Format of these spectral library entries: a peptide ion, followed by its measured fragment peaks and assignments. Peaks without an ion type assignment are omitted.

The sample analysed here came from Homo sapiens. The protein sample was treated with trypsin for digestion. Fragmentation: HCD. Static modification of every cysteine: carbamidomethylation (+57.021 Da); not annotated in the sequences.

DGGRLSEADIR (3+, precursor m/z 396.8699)
102.0548 30 imm(E)
145.0606 14 a2+
175.1194 48 y1+
271.1793 8 y2-NH3+
288.2033 100 y2+
368.1643 7 b4-H2O+
386.1795 9 b4+
403.2303 39 y3+
474.2680 38 y4+
508.7773 28 y9++
528.2839 8 y10-H2O++
537.2883 36 y10++
568.2872 8 b6-H2O+
585.3066 9 y5-H2O+
586.2969 10 b6+
603.3116 10 y5+
690.3459 8 y6+
715.3411 10 b7+
786.3698 20 b8+
Match probability: 99%

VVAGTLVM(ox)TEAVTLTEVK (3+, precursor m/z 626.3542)
147.1154 3 y1+
171.1509 100 a2+
199.1459 71 b2+
212.1038 4 internal AGT-H2O
230.1142 4 internal AGT
231.0996 8 internal TE
246.1845 10 y2+
254.1528 8 internal GTL-H2O
272.1645 4 internal GTL
302.1379 4 internal TEA
343.1982 5 internal AGTL
476.2751 28 y4+
523.3325 8 b6-H2O+
541.3378 8 b6+
589.3621 15 y5+
640.4095 7 b7+
690.4099 58 y6+
789.4742 37 y7+
860.5170 53 y8+
989.5515 9 y9+
1090.6158 33 y10+
1219.6293 22 y11-H2O+
1237.6382 10 y11+
Match probability: 99%